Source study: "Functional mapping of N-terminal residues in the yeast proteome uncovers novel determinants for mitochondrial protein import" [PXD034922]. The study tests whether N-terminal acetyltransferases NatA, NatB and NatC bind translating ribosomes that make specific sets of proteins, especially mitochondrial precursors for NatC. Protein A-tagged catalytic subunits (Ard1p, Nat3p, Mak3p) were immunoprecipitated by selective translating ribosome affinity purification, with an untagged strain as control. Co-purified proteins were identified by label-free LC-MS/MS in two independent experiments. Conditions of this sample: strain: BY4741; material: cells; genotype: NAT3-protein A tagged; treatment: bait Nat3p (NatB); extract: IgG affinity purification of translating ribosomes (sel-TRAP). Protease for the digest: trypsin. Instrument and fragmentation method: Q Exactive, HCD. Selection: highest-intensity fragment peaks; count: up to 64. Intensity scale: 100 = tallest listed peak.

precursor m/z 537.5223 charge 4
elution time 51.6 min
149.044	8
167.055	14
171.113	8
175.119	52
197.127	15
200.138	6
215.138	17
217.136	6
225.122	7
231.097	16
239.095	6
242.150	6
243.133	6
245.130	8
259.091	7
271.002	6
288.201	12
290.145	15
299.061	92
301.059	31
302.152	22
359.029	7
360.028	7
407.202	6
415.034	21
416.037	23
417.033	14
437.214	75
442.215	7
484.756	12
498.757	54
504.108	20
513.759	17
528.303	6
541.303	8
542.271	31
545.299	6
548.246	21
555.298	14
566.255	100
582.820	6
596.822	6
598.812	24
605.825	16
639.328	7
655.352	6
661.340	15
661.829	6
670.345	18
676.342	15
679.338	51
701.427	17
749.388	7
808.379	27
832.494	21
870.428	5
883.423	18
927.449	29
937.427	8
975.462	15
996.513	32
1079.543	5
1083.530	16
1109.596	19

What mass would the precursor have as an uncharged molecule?
With 1.00728 as the proton mass, (m/z − 1.00728) × 4 = 2146.060 Da.

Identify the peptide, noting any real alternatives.
AKDRPEDALLTEELEFDR (almost certain, 99%)

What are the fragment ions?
{"y1 +R": 175.119, "y2 +D": 290.145, "y3 +F": 437.214, "y4 +E": 566.255, "y5 +L": 679.338, "y6 +E": 808.379, "y7 +E": 937.427, "b2 +AK": 200.138, "b8": 883.423, "b8^2": 442.215, "b9 +L": 996.513, "b9^2": 498.757, "b10 +L": 1109.596, "b10^2": 555.298, "b11^2 +T": 605.825, "b12^2 +E": 670.345, "y4-18": 548.246, "b11-18^2": 596.822, "b12-17^2": 661.829, "LT-18 internal": 197.127, "LT internal": 215.138, "EL-18 internal": 225.122, "TE internal": 231.097, "EL internal": 243.133, "EE internal": 259.091}

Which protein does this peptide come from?
U3 small nucleolar RNA-associated protein MPP10 (MPP10, P47083), residues 332 to 349.

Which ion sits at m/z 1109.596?
The identity of the m/z 1109.596 peak is b10: the first 10 residues (AKDRPEDALL), charge 1+.

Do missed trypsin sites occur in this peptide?
It contains 1, located after K2.